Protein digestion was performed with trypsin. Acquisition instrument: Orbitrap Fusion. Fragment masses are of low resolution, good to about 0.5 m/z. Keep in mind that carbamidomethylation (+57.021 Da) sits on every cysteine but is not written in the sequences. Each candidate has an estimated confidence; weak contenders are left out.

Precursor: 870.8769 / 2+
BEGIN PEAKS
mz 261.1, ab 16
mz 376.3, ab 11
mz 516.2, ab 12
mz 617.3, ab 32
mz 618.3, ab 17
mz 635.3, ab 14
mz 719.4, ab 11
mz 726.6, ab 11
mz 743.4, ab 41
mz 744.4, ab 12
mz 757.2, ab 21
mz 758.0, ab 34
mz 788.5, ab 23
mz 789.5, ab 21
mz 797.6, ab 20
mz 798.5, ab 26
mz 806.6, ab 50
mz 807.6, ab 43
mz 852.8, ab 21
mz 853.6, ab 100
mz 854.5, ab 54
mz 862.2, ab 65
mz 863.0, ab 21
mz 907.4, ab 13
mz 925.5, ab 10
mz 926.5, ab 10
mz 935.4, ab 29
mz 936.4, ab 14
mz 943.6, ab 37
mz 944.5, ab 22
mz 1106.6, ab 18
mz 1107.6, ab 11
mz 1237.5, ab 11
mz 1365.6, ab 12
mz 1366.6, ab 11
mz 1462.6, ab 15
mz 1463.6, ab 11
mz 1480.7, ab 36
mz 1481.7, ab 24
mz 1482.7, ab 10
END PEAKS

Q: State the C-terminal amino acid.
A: K, lysine.

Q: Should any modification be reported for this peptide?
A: Yes, the following: cyclisation to pyroglutamate on the N-terminus.

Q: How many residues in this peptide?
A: Peptide length = 15 residues.

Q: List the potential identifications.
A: [-17.0265]-QDGSYTYHSTNKDNK
Assignment confidence: 99%
Also possible: none close

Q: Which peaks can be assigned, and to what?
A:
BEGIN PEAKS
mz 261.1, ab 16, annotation y2
mz 376.3, ab 11, annotation y3
mz 516.2, ab 12, annotation b5-H2O
mz 617.3, ab 32, annotation b6-H2O
mz 618.3, ab 17, annotation ?
mz 635.3, ab 14, annotation b6
mz 719.4, ab 11, annotation y6
mz 726.6, ab 11, annotation ?
mz 743.4, ab 41, annotation ?
mz 744.4, ab 12, annotation ?
mz 757.2, ab 21, annotation ?
mz 758.0, ab 34, annotation y13++
mz 788.5, ab 23, annotation y7-H2O
mz 789.5, ab 21, annotation ?
mz 797.6, ab 20, annotation ?
mz 798.5, ab 26, annotation b7
mz 806.6, ab 50, annotation y7
mz 807.6, ab 43, annotation ?
mz 852.8, ab 21, annotation ?
mz 853.6, ab 100, annotation ?
mz 854.5, ab 54, annotation ?
mz 862.2, ab 65, annotation precursor-H2O++
mz 863.0, ab 21, annotation ?
mz 907.4, ab 13, annotation a8
mz 925.5, ab 10, annotation y8-H2O
mz 926.5, ab 10, annotation ?
mz 935.4, ab 29, annotation b8
mz 936.4, ab 14, annotation b8 isotope
mz 943.6, ab 37, annotation y8
mz 944.5, ab 22, annotation y8 isotope
mz 1106.6, ab 18, annotation y9
mz 1107.6, ab 11, annotation y9 isotope
mz 1237.5, ab 11, annotation b11
mz 1365.6, ab 12, annotation b12
mz 1366.6, ab 11, annotation b12 isotope
mz 1462.6, ab 15, annotation b13-H2O
mz 1463.6, ab 11, annotation ?
mz 1480.7, ab 36, annotation b13
mz 1481.7, ab 24, annotation b13 isotope
mz 1482.7, ab 10, annotation ?
END PEAKS

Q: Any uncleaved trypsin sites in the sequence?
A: The peptide has 1, after K12.

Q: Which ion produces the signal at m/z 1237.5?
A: m/z 1237.5 is b11: the first 11 residues (QDGSYTYHSTN), charge 1+.

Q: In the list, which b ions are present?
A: b6, b7, b8, b11, b12 and b13.

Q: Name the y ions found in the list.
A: y2, y3, y6, y7, y8, y9 and y13.